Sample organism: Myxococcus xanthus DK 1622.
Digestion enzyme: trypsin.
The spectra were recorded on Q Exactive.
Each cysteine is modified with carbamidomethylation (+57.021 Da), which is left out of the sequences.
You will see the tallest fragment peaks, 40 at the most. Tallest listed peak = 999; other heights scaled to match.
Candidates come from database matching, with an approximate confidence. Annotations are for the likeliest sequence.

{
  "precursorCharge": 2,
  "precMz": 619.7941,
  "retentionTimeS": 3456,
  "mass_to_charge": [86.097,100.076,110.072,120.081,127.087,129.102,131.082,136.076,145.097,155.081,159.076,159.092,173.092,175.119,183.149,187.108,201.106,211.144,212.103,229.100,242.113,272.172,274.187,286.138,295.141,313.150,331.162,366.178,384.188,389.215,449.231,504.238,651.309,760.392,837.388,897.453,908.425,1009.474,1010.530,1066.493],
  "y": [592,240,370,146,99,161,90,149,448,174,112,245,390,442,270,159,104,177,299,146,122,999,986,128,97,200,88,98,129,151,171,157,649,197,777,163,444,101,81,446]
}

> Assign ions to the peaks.
m/z 175.119: y1 +R
m/z 274.187: y2 +V
m/z 389.215: y3 +D
m/z 504.238: y4 +D
m/z 651.309: y5 +F
m/z 837.388: y6 +W
m/z 908.425: y7 +A
m/z 1009.474: y8 +T
m/z 1066.493: y9 +G
m/z 173.092: b2 +AT
m/z 331.162: b4 +GT
m/z 155.081: b2-H2O
m/z 212.103: b3-H2O
m/z 313.150: b4-H2O
m/z 384.188: b5-H2O
m/z 145.097: a2
m/z 131.082: internal-TG-CO
m/z 159.076: internal-TG
m/z 120.081: Imm-F
m/z 159.092: Imm-W

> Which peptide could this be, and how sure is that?
ATGTAWFDDVR (almost certain, 99%)

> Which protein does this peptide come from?
Peptidase M1 membrane alanine aminopeptidase domain-containing protein (MXAN_3159, Q1D7L1), residues 176 to 186.

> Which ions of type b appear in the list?
b2 and b4.

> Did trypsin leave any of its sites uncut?
No.